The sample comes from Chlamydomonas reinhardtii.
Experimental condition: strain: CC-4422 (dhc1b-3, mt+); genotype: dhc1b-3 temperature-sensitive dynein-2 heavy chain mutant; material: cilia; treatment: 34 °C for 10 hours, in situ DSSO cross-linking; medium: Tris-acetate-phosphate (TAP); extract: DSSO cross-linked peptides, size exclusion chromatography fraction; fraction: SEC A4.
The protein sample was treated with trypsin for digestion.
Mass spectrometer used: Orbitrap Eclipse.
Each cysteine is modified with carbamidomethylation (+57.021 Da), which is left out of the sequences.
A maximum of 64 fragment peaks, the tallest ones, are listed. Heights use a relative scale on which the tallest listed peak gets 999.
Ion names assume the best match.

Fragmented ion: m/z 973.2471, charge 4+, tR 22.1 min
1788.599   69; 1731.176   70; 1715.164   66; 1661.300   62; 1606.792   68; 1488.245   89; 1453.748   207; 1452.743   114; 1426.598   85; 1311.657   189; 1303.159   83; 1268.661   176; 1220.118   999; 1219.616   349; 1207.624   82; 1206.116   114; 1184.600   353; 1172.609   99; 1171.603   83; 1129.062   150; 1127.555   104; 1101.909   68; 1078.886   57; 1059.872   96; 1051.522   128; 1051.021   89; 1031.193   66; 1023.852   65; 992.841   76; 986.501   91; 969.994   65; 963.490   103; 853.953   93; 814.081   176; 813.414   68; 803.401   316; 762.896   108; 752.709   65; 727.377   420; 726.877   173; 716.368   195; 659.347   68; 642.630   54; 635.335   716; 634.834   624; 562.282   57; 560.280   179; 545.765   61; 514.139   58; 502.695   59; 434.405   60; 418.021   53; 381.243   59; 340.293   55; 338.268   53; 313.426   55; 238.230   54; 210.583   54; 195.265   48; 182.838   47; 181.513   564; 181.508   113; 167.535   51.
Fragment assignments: y_5 = 560.28; y_6 +V = 659.35; y_7 +G = 716.37; y_8 +S = 803.40; y_12 = 1171.60; y_13 +P = 1268.66; y_13 2+ = 634.83; y_15 +PS = 1452.74; y_15 2+ = 726.88; b_23 2+ = 1127.56; b_25 2+ +LA = 1219.62; b_25 3+ = 813.41; b_27 2+ +PS = 1311.66; y_13 2+ isotope = 635.34; y_12 isotope = 1172.61; b_25 2+ isotope = 1220.12
Call: SSATSIADGDEGRQRPASLLSPGLAPSPPASISGVSPNSR
Reliability: toss-up
Runners-up: none in contention